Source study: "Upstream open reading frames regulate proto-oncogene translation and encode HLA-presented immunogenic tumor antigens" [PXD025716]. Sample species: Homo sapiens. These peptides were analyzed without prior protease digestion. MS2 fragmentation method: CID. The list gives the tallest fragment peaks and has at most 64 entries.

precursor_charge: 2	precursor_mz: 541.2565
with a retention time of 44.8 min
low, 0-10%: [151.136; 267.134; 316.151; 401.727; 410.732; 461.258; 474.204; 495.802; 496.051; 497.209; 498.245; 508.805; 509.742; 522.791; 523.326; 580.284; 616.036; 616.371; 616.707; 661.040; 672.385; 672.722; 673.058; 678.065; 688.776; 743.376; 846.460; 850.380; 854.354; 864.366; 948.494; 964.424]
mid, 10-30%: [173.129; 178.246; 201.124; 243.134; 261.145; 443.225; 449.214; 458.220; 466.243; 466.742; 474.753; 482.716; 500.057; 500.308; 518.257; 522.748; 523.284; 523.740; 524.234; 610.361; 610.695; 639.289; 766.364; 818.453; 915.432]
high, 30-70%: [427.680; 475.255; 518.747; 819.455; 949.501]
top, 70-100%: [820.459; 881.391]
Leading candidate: SLDWHPNNV
Match probability: 99%
Modified residues: none
Calculated mass: 1080.4989 Da
Precursor mass error: -0.4 ppm
Backbone bonds with an ion: 6 of 8
Residues the ladder does not order: S1-L2, P6-N7
Assigned peaks: 443.225 y4, 580.284 y5, 766.364 y6, 881.391 y7, 201.124 b2, 316.151 b3, 639.289 b5, 850.380 b7, 964.424 b8, 482.716 b8 2+, 864.366 y7-NH3, 474.204 b8-NH3 2+, 173.129 a2